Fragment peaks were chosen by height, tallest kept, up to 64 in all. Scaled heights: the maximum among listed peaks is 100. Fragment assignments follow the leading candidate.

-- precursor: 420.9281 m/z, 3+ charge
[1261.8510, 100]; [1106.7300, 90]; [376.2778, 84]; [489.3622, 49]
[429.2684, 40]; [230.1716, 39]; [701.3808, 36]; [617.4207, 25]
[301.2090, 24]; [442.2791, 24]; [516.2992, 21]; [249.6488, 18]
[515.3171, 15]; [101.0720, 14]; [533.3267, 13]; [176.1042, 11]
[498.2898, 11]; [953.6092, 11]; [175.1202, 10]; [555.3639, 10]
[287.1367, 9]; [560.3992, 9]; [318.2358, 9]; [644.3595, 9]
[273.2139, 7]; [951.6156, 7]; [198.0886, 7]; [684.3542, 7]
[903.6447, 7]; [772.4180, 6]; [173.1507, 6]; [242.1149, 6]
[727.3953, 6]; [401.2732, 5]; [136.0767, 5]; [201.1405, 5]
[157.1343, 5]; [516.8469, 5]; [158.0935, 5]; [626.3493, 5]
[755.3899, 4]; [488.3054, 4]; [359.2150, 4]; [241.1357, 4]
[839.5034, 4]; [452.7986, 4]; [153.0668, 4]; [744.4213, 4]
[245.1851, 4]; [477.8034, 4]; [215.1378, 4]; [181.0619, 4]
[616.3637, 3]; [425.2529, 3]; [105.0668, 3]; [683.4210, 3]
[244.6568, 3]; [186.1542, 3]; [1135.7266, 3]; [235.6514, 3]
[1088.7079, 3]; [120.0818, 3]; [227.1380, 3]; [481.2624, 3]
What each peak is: y1 at 376.2778 | y2 at 489.3622 | y2 2+ at 245.1851 | y3 at 560.3992 | y4 at 617.4207 | b1 at 301.2090 | b2 at 429.2684 | b3 at 516.2992 | b4 at 644.3595 | b5 at 701.3808 | b6 at 772.4180 | b3-H2O at 498.2898 | b4-H2O at 626.3493 | b5-NH3 at 684.3542 | b6-NH3 at 755.3899 | a1 at 273.2139 | a2 at 401.2732 | a3 at 488.3054 | a4 at 616.3637 | a6 at 744.4213 | Q immonium at 101.0720 | cleaved tag at 230.1716
Proposed sequence: (tmt)-AQSQGALK(tmt)
Posterior probability: 0.99
Elemental formula: C49[13C]8H99N13[15N]2O16; Mass error: +1.7 ppm; Matched intensity: 48%; Bonds covered: 7 of 7; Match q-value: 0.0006; From protein: Glyceraldehyde-3-phosphate dehydrogenase (gapA, Q0K700); Residues: 263-270

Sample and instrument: This one is from Cupriavidus necator H16. Conditions of this sample: strain: H16; material: cells. Enzyme: trypsin. Spectra were acquired on Q Exactive. Note that fragments of known charge are reported as if singly charged.